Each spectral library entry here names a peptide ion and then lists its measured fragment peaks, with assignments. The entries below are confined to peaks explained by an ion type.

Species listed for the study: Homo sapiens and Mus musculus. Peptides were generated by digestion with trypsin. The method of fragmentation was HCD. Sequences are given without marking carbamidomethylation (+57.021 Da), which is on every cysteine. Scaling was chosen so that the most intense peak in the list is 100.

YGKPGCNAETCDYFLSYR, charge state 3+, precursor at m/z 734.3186
120.0806 25 Imm-F
133.0426 19 Imm-C(cam)
136.0755 100 Imm-Y
158.0927 6 y1-NH3
175.1186 24 y1
186.1235 52 GK internal
221.0926 7 b2
251.1012 7 SY internal
262.0862 8 TC internal
276.0646 15 CD internal
315.1124 10 PGC internal
338.1843 13 y2
349.1878 15 b3
377.1136 11 TCD internal
424.6923 9 b8++
425.2144 56 y3
429.1552 10 PGCN internal
500.1900 14 PGCNA internal
538.2983 72 y4
629.2313 17 PGCNAE internal
663.2926 6 b6
677.2614 16 b12++
685.3666 95 y5
777.3338 12 b7
848.4251 76 y6
917.8863 10 y15-H2O++
926.8836 8 y15++
927.3858 12 y15++ isotope
963.4559 74 y7
977.4159 24 b9
1019.4440 9 y17++
1078.4545 13 b10
1123.4889 50 y8
1224.5370 71 y9
Confidence: almost certain, 99%